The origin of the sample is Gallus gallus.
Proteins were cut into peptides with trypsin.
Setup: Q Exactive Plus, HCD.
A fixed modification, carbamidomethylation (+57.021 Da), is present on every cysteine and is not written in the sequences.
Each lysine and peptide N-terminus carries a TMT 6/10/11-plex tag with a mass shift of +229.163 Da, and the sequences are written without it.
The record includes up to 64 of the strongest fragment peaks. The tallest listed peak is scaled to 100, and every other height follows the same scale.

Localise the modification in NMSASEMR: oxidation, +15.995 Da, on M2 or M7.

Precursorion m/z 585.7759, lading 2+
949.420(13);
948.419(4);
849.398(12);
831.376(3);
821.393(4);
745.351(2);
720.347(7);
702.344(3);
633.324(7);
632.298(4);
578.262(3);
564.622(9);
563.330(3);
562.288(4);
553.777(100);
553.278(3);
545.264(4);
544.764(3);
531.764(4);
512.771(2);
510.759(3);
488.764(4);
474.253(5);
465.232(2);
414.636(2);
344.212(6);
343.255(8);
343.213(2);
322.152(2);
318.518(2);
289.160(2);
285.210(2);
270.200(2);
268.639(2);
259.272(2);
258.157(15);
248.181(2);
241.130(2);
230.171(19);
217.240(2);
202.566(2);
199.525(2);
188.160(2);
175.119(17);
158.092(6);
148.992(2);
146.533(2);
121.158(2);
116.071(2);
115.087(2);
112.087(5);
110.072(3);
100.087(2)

It is M7, and not M2, that fits b4 at 633.324, b5 at 720.347 and b6 at 849.398. The modification is located at M7, i.e. NMSASEM(ox)R.

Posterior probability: 99%
Fragment annotation: [(175.119, "y1"), (322.152, "y2"), (344.212, "b1"), (562.288, "b3"), (633.324, "b4"), (720.347, "b5"), (849.398, "b6"), (158.092, "y1-NH3"), (258.157, "y2-CH4SO"), (632.298, "y6-CH4SO"), (545.264, "b3-NH3"), (702.344, "b5-H2O"), (831.376, "b6-H2O"), (553.777, "parent-CH4SO++"), (112.087, "immonium R-NH3"), (230.171, "intact tag")]